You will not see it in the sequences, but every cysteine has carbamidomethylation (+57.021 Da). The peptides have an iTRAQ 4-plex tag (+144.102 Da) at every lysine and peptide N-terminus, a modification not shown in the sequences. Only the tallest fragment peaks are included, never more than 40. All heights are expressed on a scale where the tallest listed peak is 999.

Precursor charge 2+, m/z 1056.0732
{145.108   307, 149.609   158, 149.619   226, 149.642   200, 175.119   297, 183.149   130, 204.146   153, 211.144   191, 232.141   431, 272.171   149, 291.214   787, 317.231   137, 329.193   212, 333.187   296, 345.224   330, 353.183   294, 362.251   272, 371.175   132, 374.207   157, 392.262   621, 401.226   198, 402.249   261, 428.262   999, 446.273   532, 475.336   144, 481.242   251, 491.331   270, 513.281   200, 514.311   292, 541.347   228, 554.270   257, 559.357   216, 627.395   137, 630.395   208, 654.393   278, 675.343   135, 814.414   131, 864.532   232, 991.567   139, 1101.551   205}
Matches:
* SITIANQTNCPLYVTK	almost certain, 99%
PTMs: only the fixed ones
Formula: C87[13C]6H155N23[15N]2O28S
Monoisotopic mass: 2110.1336 Da
Share of listed intensity explained: 59%
Bond coverage: 10 of 15
Protein: Dihydropyrimidinase-related protein 2 (Dpysl2, O08553)
Species: Mus musculus
Peak annotations: 428.262 b(3)-H2O, 291.214 y(1), 392.262 y(2), 446.273 b(3), 232.141 b(1), 345.224 b(2), 145.108 cleaved tag, 654.393 y(4), 491.331 y(3), 864.532 y(6), 541.347 b(4)-H2O, 559.357 b(4), 630.395 b(5), 211.144 PL internal, 374.207 PLY internal, 204.146 a(1), 317.231 a(2), 371.175 CPL internal, 183.149 PL-CO internal

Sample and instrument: The biological material was derived from Mus musculus. Conditions of this sample: material: sperm; itraq mix: Cmtm4 knockout and wild type. The digestion used trypsin. The instrument used was Q Exactive.